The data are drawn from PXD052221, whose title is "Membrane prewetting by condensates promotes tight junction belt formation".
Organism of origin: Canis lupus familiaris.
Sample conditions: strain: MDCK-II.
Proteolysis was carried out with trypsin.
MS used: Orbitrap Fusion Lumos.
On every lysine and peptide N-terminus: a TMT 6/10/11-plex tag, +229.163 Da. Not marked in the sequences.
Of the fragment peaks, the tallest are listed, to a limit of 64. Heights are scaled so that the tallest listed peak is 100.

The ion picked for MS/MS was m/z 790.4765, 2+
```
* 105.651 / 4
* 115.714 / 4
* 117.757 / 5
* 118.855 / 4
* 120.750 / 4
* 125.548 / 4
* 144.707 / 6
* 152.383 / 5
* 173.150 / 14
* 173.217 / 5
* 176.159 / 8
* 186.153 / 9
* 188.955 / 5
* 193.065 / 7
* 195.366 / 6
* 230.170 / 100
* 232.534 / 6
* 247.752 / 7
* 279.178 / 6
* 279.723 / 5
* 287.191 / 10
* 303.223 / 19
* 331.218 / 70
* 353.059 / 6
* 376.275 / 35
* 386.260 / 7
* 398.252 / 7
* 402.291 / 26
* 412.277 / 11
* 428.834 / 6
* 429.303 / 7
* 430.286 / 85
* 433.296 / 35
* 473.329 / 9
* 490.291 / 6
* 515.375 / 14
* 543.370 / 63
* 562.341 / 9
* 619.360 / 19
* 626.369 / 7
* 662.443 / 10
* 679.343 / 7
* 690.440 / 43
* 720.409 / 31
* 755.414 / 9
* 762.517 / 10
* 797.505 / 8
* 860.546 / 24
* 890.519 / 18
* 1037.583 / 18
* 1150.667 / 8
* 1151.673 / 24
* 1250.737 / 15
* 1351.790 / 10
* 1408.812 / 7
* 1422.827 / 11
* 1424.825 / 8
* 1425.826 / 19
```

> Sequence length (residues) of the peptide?
Length: 11 residues.

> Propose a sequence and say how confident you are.
TVIFVATGEGK 99%

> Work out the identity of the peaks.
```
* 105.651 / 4 n/a
* 115.714 / 4 n/a
* 117.757 / 5 n/a
* 118.855 / 4 n/a
* 120.750 / 4 n/a
* 125.548 / 4 n/a
* 144.707 / 6 n/a
* 152.383 / 5 n/a
* 173.150 / 14 n/a
* 173.217 / 5 n/a
* 176.159 / 8 n/a
* 186.153 / 9 n/a
* 188.955 / 5 n/a
* 193.065 / 7 n/a
* 195.366 / 6 n/a
* 230.170 / 100 tag ion
* 232.534 / 6 n/a
* 247.752 / 7 n/a
* 279.178 / 6 n/a
* 279.723 / 5 n/a
* 287.191 / 10 n/a
* 303.223 / 19 a1
* 331.218 / 70 b1
* 353.059 / 6 n/a
* 376.275 / 35 y1
* 386.260 / 7 n/a
* 398.252 / 7 n/a
* 402.291 / 26 a2
* 412.277 / 11 b2-H2O
* 428.834 / 6 n/a
* 429.303 / 7 n/a
* 430.286 / 85 b2
* 433.296 / 35 y2
* 473.329 / 9 n/a
* 490.291 / 6 n/a
* 515.375 / 14 a3
* 543.370 / 63 b3
* 562.341 / 9 y3
* 619.360 / 19 y4
* 626.369 / 7 n/a
* 662.443 / 10 a4
* 679.343 / 7 n/a
* 690.440 / 43 b4
* 720.409 / 31 y5
* 755.414 / 9 n/a
* 762.517 / 10 n/a
* 797.505 / 8 n/a
* 860.546 / 24 b6
* 890.519 / 18 y7
* 1037.583 / 18 y8
* 1150.667 / 8 y9
* 1151.673 / 24 n/a
* 1250.737 / 15 n/a
* 1351.790 / 10 n/a
* 1408.812 / 7 n/a
* 1422.827 / 11 n/a
* 1424.825 / 8 n/a
* 1425.826 / 19 n/a
```